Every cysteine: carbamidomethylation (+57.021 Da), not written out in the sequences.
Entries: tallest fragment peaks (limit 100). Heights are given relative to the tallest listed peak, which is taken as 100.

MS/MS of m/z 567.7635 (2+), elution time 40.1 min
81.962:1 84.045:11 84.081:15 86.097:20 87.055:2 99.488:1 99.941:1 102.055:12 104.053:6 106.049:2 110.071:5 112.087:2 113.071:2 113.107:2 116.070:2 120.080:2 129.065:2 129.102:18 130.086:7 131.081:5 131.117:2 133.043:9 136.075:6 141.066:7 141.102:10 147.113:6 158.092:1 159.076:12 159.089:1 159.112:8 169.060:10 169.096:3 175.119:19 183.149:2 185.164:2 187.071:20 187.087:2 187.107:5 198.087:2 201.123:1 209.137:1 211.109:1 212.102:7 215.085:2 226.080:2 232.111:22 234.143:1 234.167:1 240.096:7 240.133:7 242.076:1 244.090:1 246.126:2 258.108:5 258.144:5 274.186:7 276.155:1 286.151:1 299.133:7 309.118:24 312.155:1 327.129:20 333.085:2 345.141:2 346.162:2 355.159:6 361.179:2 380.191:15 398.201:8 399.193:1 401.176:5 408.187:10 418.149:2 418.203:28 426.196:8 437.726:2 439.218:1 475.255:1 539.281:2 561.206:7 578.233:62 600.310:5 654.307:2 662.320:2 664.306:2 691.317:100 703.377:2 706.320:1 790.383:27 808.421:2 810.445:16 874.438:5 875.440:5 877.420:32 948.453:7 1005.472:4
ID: EGASVLCGGER, probability 99%
Modifications: only the fixed ones
Molecular formula: C44H75N15O18S
Calculated monoisotopic mass: 1133.5135 Da
Error: -0.9 ppm
Bonds covered: 9 of 10
Protein: ALDH9A1 (MEDL_46550, A0A8S3TVT1)
Position in protein: 208-218
Precursor neutral mass: 1133.512 Da
Peak annotations:
y1: 175.119
y3: 361.179
y4: 418.203
y5: 578.233
y6: 691.317
y6 2+: 346.162
y7: 790.383
y8: 877.420
y9: 948.453
y10: 1005.472
b2: 187.071
b3: 258.108
b4: 345.141
y1-NH3: 158.092
y2-H2O: 286.151
y4-NH3: 401.176
y5-NH3: 561.206
b2-H2O: 169.060
b3-H2O: 240.096
b4-H2O: 327.129
b5-H2O: 426.196
b6-H2O: 539.281
a1: 102.055
a2: 159.076
int. GA: 129.065
int. SV-CO: 159.112
int. SV-H2O: 169.096
int. SV: 187.107
int. GGE-H2O: 226.080
int. ASV-H2O: 240.133
int. GGE: 244.090
int. ASV: 258.144
imm. E-H2O: 84.045
imm. L/I: 86.097
imm. R-NH3: 112.087
imm. C(cam): 133.043

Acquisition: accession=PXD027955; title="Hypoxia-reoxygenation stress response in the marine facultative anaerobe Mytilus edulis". This sample is of Mytilus edulis origin. Experimental condition: material: digestive gland mitochondria; extract: phosphoprotein enrichment; treatment: hypoxia-reoxygenation (10 min anoxia, 15 min reoxygenation). Peptides were produced with trypsin as the protease. The measurements were made on Q Exactive.